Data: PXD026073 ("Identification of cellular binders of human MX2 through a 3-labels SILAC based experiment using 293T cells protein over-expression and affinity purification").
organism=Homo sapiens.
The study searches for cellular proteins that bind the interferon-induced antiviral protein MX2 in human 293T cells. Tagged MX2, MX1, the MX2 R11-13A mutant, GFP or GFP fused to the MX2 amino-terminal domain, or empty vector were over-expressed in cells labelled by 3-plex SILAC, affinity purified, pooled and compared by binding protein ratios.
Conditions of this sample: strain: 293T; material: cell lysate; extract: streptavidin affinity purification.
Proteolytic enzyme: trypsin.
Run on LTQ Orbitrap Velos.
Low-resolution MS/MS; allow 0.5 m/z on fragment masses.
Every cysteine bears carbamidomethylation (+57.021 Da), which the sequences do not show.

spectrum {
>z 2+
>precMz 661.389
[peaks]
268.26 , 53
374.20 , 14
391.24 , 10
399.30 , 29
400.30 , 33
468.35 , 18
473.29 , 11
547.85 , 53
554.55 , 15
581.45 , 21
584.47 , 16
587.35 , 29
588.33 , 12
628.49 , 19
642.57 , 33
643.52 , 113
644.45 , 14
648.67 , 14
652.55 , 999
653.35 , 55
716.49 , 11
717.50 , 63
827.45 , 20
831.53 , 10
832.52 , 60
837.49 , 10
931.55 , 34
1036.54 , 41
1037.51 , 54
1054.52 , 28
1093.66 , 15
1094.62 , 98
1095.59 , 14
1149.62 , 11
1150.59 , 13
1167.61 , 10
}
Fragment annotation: 268.26 y2 +LK[+8.0142] | 581.45 y5 +LAE | 717.50 y6 +K[+8.0142] | 832.52 y7 +D | 931.55 y8 +V | 1094.62 y9 +Y | 547.85 y9^2 | 391.24 b3 +QVY | 1054.52 b9 | 374.20 b3-17 | 473.29 b4-17 | 587.35 b5-18 | 1036.54 b9-18 | 1037.51 b9-17 | 1149.62 b10-18 | 652.55 prec-18^2 | 1095.59 y9 iso1
Proposed peptides:
1. QVYVDK[+8.0142]LAELK[+8.0142] (firm, 99%)
Modifications: a heavy SILAC label on K6 and a heavy SILAC label on K11; Elemental formula: C48[13C]12H100N10[15N]4O18; Cleavages seen: 6 of 10; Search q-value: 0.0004; Precursor neutral mass: 1320.763 Da; Order not shown by the fragments: Q1-V2, L7-E9, L10-K11